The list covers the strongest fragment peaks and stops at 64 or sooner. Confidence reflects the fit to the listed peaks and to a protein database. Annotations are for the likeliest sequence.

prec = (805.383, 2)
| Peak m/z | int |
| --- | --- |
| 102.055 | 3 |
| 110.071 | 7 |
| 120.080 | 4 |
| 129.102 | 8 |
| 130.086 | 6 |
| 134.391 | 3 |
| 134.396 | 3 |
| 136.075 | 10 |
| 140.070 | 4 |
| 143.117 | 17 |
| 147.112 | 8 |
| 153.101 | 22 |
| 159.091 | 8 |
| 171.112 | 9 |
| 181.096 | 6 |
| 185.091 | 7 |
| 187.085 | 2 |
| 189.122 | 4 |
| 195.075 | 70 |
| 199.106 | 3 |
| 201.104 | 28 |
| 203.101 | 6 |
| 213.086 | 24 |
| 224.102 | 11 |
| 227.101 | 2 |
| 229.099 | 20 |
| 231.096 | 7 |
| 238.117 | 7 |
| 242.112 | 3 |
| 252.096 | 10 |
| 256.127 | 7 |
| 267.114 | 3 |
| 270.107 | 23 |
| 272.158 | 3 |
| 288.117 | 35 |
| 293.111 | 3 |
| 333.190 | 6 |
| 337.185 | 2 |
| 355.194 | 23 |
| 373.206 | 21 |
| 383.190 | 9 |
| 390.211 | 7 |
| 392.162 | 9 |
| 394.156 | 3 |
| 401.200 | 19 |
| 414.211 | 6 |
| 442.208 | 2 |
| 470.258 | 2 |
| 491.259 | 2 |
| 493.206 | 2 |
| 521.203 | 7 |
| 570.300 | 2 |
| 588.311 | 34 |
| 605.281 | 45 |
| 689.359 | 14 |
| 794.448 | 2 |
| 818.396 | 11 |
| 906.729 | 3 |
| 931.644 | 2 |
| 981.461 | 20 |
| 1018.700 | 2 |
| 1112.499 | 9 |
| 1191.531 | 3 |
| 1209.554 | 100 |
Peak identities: 102.055 (a1), 129.102 (y1-H2O), 130.086 (y1-NH3), 136.075 (Imm-Y), 143.117 (int GL-CO), 147.112 (y1), 159.091 (Imm-W), 171.112 (int GL), 181.096 (int TP-H2O), 199.106 (int TP), 201.104 (int PM-CO), 203.101 (a2), 213.086 (b2-H2O), 229.099 (int PM), 231.096 (b2), 238.117 (int PTG-H2O), 256.127 (int PTG), 270.107 (b3-H2O), 272.158 (int TGL), 288.117 (b3), 293.111 (int YE), 333.190 (y2), 373.206 (a4), 383.190 (b4-H2O), 390.211 (y3), 392.162 (int PMY), 394.156 (int YET), 401.200 (b4), 442.208 (int PTGW), 491.259 (y4), 521.203 (int PMYE), 570.300 (y5-H2O), 588.311 (y5), 605.281 (y10++), 689.359 (y6), 818.396 (y7), 981.461 (y8), 1112.499 (y9), 1209.554 (y10)
Best match: ETGLPMYETPTGWK
Chance of being right: 0.99
Modifications: none; Monoisotopic mass: 1608.7494 Da; Intensity explained: 73%; Cleavages seen: 12 of 13; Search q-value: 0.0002; Source protein: phosphoglucomutase (alpha-D-glucose-1,6-bisphosphate-dependent) (Bm13746, A0A1I9G399); Residues: 356-369; Organism: Brugia malayi; Measured neutral mass: 1608.751 Da; Order not shown by the fragments: E1-T2

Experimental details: The origin of the sample is Brugia malayi. Conditions of this sample: material: whole worms; time: adult female; treatment: PNGase F deglycosylation in 18O water; extract: total tryptic peptides (no enrichment). Proteins were proteolysed with trypsin. Acquisition details: instrument Q Exactive, fragmentation HCD.